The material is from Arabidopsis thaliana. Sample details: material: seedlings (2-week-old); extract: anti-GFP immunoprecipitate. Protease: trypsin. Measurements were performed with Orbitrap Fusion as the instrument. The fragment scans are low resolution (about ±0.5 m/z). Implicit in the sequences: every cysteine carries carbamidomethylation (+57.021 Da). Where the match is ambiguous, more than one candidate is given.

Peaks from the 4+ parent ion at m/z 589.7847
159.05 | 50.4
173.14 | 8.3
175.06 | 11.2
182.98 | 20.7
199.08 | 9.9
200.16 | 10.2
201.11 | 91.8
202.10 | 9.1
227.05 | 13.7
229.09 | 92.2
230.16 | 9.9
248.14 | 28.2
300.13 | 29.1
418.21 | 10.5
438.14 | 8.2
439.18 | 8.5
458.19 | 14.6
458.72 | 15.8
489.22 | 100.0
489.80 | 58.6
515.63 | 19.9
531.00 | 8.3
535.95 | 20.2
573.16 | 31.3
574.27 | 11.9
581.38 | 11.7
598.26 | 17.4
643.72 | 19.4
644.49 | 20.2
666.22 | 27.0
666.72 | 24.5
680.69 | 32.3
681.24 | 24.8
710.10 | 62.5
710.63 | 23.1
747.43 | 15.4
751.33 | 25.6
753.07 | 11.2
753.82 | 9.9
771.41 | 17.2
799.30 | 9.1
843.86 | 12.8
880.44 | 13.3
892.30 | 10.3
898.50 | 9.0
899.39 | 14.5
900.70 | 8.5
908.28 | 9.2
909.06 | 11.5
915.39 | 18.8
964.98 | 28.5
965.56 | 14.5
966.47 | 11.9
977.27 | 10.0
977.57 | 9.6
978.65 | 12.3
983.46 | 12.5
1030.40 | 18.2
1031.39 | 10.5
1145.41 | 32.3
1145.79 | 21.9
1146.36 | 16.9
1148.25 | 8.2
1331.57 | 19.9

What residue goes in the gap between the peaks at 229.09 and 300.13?
Peak-to-peak difference 71.04; matches alanine (A), residue mass 71.04.

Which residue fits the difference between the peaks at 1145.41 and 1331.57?
Delta = 186.16; match: tryptophan (W) (residue mass 186.08).

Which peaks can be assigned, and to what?
248.14: y2
418.21: y4
771.41: y7
915.39: y9
458.19: y9++
1030.40: y10
1145.41: y11
573.16: y11++
1331.57: y12
666.22: y12++
964.98: y19++
710.10: y21+++
229.09: b2
300.13: b3
201.11: a2
843.86: y16++ or b17++
159.05: imm(W)
1031.39: y10 isotope

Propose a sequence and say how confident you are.
VEAQGGKGANLWDDGSTHDAVTK
Match confidence: 0.99

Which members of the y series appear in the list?
y2, y4, y7, y9, y10, y11, y12, y19 and y21.

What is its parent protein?
PYK10-binding protein 1 (PBP1, O04314), residues 5 to 27 (not unique: other genes encoding it, 4).